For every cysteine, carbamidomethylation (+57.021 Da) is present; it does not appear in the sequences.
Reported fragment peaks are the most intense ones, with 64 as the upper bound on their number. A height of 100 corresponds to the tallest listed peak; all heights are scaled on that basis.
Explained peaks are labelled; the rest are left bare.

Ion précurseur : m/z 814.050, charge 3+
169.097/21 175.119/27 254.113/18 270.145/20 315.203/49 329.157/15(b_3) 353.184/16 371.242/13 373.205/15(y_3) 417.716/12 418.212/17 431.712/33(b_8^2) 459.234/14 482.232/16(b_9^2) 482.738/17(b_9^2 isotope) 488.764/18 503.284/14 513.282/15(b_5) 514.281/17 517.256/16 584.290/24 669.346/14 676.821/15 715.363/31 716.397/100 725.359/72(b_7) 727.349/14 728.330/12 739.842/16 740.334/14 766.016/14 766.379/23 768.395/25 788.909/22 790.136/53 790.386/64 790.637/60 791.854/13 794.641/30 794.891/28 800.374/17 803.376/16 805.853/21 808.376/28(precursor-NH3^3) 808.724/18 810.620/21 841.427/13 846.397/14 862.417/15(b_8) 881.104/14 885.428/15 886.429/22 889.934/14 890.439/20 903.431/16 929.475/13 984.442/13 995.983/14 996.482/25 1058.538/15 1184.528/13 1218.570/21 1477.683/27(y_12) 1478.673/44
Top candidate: RGDALPDHTPYCESSQPRPEK [90%]
PTMs: only the fixed ones; Chemical formula: C102H158N32O36S; Intensity explained: 17%; Cleavages seen: 6 of 20; Taxon: Mus musculus

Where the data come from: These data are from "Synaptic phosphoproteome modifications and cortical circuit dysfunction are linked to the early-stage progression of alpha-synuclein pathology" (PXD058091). Derived from Mus musculus. Proteins were subjected to digestion with trypsin. Acquired on Orbitrap Fusion Lumos with HCD.